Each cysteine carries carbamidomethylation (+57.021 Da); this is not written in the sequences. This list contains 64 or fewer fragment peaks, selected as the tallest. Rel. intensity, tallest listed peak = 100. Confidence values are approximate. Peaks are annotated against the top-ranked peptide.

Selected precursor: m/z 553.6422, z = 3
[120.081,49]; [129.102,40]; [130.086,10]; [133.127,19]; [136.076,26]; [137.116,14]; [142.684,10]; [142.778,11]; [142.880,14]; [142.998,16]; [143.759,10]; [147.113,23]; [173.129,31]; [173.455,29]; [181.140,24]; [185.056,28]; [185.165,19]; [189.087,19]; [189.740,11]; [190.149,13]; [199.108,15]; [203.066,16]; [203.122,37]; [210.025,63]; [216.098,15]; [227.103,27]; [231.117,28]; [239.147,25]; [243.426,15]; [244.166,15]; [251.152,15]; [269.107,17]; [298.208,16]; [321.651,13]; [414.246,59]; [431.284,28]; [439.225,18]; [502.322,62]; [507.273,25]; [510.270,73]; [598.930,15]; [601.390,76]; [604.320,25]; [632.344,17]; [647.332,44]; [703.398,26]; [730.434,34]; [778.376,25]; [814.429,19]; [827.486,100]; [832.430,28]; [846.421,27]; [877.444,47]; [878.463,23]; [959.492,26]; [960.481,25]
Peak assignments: 181.14: y1 | 431.28: y3 | 502.32: y4 | 601.39: y5 | 730.43: y6 | 827.49: y7 | 414.25: y7++ | 507.27: b5 | 703.40: b7 | 814.43: b8-H2O | 189.09: a2
Call: DTGK[Label:2H(4)]TPVEPEVAIHR[Label:13C(6)]
Confidence: high
Other possibilities: n/a
Molecular formula: C65[13C]6H113[2H]4N21O24
Mass error: +0.9 ppm
Explained intensity: 30%
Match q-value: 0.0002
Taxon: Homo sapiens
Precursor neutral mass: 1657.905 Da
Order taken from the database: D1-T5, P6-V7, I13-H14

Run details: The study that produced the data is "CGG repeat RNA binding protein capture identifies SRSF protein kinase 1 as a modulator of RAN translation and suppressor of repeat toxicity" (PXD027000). Origin (species): Homo sapiens. The sample: strain: HEK293T; material: cells; extract: FLAG pull-down of PP7-tagged RNA. For digestion, trypsin was used. MS instrument: Orbitrap Fusion | fragmentation: HCD.